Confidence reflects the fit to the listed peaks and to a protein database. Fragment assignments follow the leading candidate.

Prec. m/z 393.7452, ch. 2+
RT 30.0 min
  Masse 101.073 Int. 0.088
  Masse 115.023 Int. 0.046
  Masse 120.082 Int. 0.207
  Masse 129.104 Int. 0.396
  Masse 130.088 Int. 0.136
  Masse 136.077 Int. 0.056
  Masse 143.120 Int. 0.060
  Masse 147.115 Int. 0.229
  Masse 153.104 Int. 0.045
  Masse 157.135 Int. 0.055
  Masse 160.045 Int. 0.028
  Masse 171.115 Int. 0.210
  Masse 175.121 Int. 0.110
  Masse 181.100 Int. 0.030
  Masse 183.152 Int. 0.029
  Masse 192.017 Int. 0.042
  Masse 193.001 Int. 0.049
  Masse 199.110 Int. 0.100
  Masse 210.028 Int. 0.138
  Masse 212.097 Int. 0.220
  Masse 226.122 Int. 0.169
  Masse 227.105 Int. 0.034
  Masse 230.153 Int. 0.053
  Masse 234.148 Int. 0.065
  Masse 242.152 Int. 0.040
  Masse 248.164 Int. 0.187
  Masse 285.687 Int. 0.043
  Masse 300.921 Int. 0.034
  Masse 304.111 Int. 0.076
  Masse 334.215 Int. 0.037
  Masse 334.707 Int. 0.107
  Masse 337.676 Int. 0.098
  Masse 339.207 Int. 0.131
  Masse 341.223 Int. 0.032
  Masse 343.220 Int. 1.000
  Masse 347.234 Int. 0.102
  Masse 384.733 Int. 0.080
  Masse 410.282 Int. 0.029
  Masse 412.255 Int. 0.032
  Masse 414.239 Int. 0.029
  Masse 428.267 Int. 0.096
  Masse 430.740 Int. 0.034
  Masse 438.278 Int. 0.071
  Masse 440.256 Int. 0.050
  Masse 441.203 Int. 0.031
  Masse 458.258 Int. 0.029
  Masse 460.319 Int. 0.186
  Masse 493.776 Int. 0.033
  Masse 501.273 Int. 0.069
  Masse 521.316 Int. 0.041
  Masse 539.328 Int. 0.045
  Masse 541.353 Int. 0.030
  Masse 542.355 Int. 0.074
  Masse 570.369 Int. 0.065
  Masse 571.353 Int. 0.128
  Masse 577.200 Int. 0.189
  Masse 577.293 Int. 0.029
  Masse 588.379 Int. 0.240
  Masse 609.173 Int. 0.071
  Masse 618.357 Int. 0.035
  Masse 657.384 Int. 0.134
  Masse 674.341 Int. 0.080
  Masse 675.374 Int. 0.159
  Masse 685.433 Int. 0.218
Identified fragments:
| m/z | ion |
|---|---|
| 101.073 | imm(Q) |
| 129.104 | y1-18 |
| 130.088 | y1-17 |
| 147.115 | y1 |
| 171.115 | a2 |
| 181.100 | b2-18 |
| 199.110 | b2 |
| 226.122 | internal PQ |
| 230.153 | y2-18 |
| 242.152 | internal QL |
| 248.164 | y2 |
| 285.687 | y5-18^2 |
| 334.215 | y6-18^2 |
| 334.707 | y6-17^2 |
| 339.207 | internal PQL |
| 341.223 | internal QLV |
| 343.220 | y6^2 |
| 347.234 | y3 |
| 438.278 | internal PQLV |
| 440.256 | b4 |
| 460.319 | y4 |
| 521.316 | b5-18 |
| 539.328 | b5 |
| 570.369 | y5-18 |
| 571.353 | y5-17 |
| 588.379 | y5 |
| 685.433 | y6 |
Possible identities:
* TPQLVTK (99%)
PTMs: none | Monoisotopic mass: 785.4647 Da | Precursor error: +14.2 ppm | Bonds covered: 6 of 6 | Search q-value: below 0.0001 | Neutral mass: 785.476 Da

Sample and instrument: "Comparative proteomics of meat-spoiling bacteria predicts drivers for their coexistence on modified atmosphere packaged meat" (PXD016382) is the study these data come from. Recorded for this sample: material: bacterial cells; medium: meat simulation medium; time: exponential growth phase. Digestion was done with trypsin. Mass spectrometer Q Exactive HF-X, fragmentation HCD.